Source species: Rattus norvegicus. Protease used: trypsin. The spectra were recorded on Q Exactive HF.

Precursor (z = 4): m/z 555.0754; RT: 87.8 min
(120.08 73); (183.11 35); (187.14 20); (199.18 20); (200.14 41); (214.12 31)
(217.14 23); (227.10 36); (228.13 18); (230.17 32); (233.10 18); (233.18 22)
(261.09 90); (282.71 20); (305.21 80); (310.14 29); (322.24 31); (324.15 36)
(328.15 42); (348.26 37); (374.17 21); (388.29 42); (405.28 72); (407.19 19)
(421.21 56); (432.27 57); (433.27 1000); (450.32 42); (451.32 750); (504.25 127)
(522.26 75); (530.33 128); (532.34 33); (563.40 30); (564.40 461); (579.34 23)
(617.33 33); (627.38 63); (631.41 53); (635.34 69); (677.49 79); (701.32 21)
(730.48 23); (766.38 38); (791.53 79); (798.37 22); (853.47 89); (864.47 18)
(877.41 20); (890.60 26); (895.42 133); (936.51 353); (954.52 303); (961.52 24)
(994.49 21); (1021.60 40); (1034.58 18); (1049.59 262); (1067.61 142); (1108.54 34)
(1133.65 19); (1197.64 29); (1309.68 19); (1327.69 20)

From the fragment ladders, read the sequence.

The neutral mass of the precursor (m/z 555.0754, 4+) is 2216.272 Da.

y series, C-terminal end first, starting from the mass of water plus a proton (19.018):
y1 451.32: +432.30 = K(+304.21)
y2 564.40: +113.08 = L/I
y3 677.49: +113.09 = L/I
y4 791.53: +114.04 = N
y5 890.60: +99.07 = V
From the final y ion to the whole peptide (MH+): 1326.68 = a stretch that the mass alone does not identify

The b ladder begins at 1.007 (a proton) and is read from the N-terminus:
b1 433.27: +432.26 = Q with the terminal +304.21
b2 530.33: +97.06 = P
b3 627.38: +97.05 = P
b5 853.47: +226.09 = a gap that could be E + P
b6 954.52: +101.05 = T
b7 1067.61: +113.09 = L/I
b9 1327.69: +260.08 = a gap that could be E + M

What the steps support is [+304.2071]-QPP[gap 226.09]TL[gap 260.08]VNLLK[+304.2071]; they leave the rest open. L stands for leucine or isoleucine, which have the same mass.

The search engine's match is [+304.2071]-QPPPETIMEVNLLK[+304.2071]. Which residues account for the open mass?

Gap 226.09 -> PE (226.095)
Gap 260.08 -> ME (260.083)
Calculated mass 2216.274 Da; observed 2216.272 Da.

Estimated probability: 0.99
Peak labels: 200.14: int. NL-CO; 214.12: int. VN; 227.10: int. PE; 228.13: int. NL; 233.10: int. ME-CO; 261.09: int. ME; 282.71: y2²⁺; 305.21: intact tag; 310.14: int. PET-H2O; 328.15: int. PET; 374.17: int. IME; 405.28: a1; 421.21: int. PPPE; 433.27: b1; 451.32: y1; 522.26: int. PPPET; 530.33: b2; 564.40: y2; 627.38: b3; 635.34: int. PPPETI; 677.49: y3; 701.32: int. PETIME; 791.53: y4; 853.47: b5; 890.60: y5; 936.51: b6-H2O; 954.52: b6; 1049.59: b7-H2O; 1067.61: b7; 1133.65: y7-NH3; 1309.68: b9-H2O; 1327.69: b9